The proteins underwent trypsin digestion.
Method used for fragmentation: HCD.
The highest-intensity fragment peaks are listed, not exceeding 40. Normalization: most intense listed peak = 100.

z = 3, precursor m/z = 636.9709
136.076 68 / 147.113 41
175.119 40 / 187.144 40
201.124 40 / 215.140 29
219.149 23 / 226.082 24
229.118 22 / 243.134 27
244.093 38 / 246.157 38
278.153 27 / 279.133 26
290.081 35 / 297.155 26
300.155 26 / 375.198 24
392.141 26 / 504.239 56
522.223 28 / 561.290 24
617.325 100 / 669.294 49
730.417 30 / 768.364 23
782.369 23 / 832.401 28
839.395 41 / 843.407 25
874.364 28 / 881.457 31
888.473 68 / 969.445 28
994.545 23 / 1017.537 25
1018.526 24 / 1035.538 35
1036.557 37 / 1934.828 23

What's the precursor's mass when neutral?
1907.891 Da, from (m/z − 1.00728) × 3.

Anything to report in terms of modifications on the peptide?
Yes. Modification(s): carbamidomethylation on C5.

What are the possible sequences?
ENVEC[+57.0215]EIFGTLLEEAR
Est. probability: 0.99

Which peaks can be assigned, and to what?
{"175.119": "y1", "187.144": "TL-CO internal", "201.124": "VE-CO internal", "215.140": "TL internal", "226.082": "b2-H2O", "229.118": "VE internal", "243.134": "EI internal", "244.093": "b2", "246.157": "y2", "290.081": "EC[+57.0215] internal", "300.155": "y5-H2O++", "375.198": "y3", "504.239": "y4", "617.325": "y5", "730.417": "y6", "874.364": "b7", "888.473": "y8", "1017.537": "y9-H2O", "1018.526": "y9-NH3", "1035.538": "y9"}

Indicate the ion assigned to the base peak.
For m/z 617.325, the assignment is y5: the last 5 residues (LEEAR), charge 1+.

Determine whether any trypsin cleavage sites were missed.
Missed sites: 0.

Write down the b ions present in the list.
b2 and b7.

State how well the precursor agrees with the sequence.
Calculated m/z 636.9718 implies an error of -1.4 ppm.